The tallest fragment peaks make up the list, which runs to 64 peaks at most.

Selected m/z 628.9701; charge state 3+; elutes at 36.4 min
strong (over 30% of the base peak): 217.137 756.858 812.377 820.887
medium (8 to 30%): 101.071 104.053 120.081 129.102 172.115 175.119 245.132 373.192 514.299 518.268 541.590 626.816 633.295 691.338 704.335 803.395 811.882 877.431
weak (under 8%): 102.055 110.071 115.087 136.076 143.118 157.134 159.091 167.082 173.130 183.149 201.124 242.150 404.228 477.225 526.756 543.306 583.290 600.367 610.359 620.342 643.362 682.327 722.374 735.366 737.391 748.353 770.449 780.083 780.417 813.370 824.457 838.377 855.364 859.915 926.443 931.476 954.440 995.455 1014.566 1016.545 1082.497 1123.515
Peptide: unknown

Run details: The sample was obtained from Akkermansia muciniphila ATCC BAA-835. The protease here was trypsin. MS2 spectra: HCD, acquired on Orbitrap Exploris 480.